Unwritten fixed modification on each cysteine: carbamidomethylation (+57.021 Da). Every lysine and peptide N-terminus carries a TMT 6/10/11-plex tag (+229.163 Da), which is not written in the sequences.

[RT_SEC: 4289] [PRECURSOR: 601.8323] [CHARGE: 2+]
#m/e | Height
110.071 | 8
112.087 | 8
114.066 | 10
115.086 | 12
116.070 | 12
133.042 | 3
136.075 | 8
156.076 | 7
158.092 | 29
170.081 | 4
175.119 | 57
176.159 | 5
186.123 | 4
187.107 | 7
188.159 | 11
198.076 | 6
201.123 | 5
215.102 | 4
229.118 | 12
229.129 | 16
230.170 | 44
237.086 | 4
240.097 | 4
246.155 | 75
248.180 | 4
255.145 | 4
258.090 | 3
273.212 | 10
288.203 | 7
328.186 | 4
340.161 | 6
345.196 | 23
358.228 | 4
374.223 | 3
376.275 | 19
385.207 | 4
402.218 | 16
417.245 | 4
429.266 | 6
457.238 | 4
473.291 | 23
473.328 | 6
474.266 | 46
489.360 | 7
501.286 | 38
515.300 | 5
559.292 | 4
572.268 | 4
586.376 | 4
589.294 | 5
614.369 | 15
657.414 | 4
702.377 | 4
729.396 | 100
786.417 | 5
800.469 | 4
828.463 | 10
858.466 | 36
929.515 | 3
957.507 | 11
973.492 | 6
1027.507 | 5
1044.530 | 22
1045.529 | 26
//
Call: DGVLDVEAR - firm
Modified residues: only the fixed ones; Chemical formula: C48[13C]4H88N13[15N]O18; Precursor mass error: -0.4 ppm; Explained intensity: 71%; Bonds covered: 8 of 8; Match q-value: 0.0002; Protein: 3'-5' exoribonuclease HELZ2 (HELZ2, Q9BYK8); Organism: Homo sapiens
Fragment ions: 112.087 imm. R-NH3, 158.092 y1-NH3, 175.119 y1, 187.107 DV-CO internal, 201.123 LD-CO internal, 215.102 DV internal, 229.118 LD internal, 229.129 y2-NH3, 230.170 cleaved tag, 246.155 y2, 328.186 VLD internal, 345.196 b1, 374.223 a2, 385.207 GVLD internal, 402.218 b2, 457.238 y4-NH3, 473.291 a3, 474.266 y4, 501.286 b3, 572.268 y5-NH3, 586.376 a4, 589.294 y5, 614.369 b4, 702.377 y6, 729.396 b5, 800.469 a6, 828.463 b6, 858.466 y8, 929.515 a7, 957.507 b7

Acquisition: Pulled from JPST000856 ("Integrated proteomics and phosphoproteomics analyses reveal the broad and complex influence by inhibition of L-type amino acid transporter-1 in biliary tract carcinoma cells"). The origin of the sample is Homo sapiens. Sample conditions: strain: KKU-100; material: biliary tract cancer cells; extract: whole proteome. Protease used: trypsin. The mass spectrometer used for acquisition was Q Exactive.